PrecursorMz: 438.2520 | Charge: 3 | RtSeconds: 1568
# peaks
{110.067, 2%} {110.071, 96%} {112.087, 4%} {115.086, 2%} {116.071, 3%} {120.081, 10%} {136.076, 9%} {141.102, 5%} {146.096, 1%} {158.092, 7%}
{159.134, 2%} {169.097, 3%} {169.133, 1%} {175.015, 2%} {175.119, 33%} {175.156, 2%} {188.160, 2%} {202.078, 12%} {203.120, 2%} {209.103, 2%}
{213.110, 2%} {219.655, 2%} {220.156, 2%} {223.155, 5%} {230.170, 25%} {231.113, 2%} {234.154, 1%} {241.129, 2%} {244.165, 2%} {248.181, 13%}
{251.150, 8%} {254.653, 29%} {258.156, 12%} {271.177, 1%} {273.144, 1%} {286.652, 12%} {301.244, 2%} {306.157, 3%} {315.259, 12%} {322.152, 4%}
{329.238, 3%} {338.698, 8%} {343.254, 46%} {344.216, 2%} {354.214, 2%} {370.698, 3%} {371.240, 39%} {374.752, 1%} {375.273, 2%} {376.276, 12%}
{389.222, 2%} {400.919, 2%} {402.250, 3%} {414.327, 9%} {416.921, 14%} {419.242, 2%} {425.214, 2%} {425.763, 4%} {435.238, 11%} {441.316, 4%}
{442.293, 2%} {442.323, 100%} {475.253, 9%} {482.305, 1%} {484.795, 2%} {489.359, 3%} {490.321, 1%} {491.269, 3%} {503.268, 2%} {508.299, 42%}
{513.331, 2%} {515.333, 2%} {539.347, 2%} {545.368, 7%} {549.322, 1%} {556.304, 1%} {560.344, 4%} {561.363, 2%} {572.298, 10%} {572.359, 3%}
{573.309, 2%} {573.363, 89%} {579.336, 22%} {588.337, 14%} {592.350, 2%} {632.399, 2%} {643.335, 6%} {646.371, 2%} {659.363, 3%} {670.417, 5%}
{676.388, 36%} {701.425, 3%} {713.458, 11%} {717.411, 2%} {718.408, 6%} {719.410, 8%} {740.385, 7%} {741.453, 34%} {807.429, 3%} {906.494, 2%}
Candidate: [TMT6plex]-IVMPAHLM[Oxidation]R
How sure: 99%
Modified residues: a TMT 6/10/11-plex tag on the N-terminus and oxidation on M8 | Chemical formula: C55[13C]4H102N15[15N]O13S2 | Matched intensity: 79% | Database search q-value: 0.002 | Precursor neutral mass: 1311.734 Da | Order not shown by the fragments: none
Annotated peaks: 110.071 = immonium H; 112.087 = immonium R-NH3; 141.102 = internal PA-CO; 158.092 = y1-NH3; 169.097 = internal PA; 175.119 = y1; 209.103 = internal AH; 223.155 = internal HL-CO; 230.170 = tag ion; 251.150 = internal HL; 254.653 = y4-CH4SO++; 258.156 = y2-CH4SO; 286.652 = y4++; 306.157 = internal PAH; 315.259 = a1; 322.152 = y2; 338.698 = y6-CH4SO++; 343.254 = b1; 370.698 = y6++; 371.240 = y3-CH4SO; 414.327 = a2; 416.921 = precursor-CH4SO+++; 419.242 = internal PAHL; 435.238 = y3; 442.323 = b2; 508.299 = y4-CH4SO; 545.368 = a3; 572.298 = y4; 573.363 = b3; 579.336 = y5-CH4SO; 643.335 = y5; 670.417 = b4; 676.388 = y6-CH4SO; 713.458 = a5; 740.385 = y6; 741.453 = b5; 807.429 = y7-CH4SO; 906.494 = y8-CH4SO

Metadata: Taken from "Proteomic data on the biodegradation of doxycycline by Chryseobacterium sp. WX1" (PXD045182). The sample was taken from Chryseobacterium sp. P567. The sample: strain: WX1; material: cells; time: 24 h; medium: doxycycline degradation medium. For digestion, trypsin was used. Setup: Orbitrap Exploris 480, HCD.